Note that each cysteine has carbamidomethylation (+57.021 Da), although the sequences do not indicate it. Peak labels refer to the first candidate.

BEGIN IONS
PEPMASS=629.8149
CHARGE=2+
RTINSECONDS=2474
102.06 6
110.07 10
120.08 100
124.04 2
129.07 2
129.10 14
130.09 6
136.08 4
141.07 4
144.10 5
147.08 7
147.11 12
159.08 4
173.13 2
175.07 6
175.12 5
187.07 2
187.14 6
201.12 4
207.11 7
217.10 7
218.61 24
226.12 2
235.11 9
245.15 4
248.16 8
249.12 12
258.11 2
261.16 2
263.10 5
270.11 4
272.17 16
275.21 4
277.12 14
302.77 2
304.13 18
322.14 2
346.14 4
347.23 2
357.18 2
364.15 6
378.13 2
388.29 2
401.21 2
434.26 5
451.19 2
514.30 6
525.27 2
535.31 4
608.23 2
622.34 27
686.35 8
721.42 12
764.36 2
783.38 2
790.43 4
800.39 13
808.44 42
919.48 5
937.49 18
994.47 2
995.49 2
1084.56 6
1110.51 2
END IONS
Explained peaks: immonium E (102.06), immonium F (120.08), y1-H2O (129.10), y1-NH3 (130.09), a2 (147.08), y1 (147.11), internal-VT-CO (173.13), b2 (175.07), internal-VT (201.12), internal-SF-CO (207.11), internal-SF-H2O (217.10), internal-SF (235.11), y2 (248.16), internal-FE-CO (249.12), internal-FE (277.12), b3-H2O (304.13), b3 (322.14), internal-SFE-H2O (346.14), y3 (347.23), internal-SFE (364.15), y4 (434.26), b4 (451.19), y5 (535.31), y6 (622.34), y7 (721.42), y8-H2O (790.43), y8 (808.44), y9-H2O (919.48), y9 (937.49), y10 (1084.56)
Suggested sequence: SSFESVSTSVTK (prob. 0.99)
Formula: C53H87N13O22
Monoisotopic mass: 1257.6089 Da
Precursor mass error: +5.1 ppm
Explained intensity: 70%
Backbone bonds with an ion: 10 of 11
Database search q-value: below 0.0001
Protein: Microtubule-associated protein futsch (futsch, Q9W596)
Residues: 4538-4549
Protein's organism: Drosophila melanogaster
Precursor neutral mass: 1257.615 Da

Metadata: The analysed material came from Drosophila melanogaster. Conditions of this sample: material: flight muscle. Cleavage enzyme: trypsin. The instrument in this experiment was Q Exactive HF; ions were fragmented by HCD.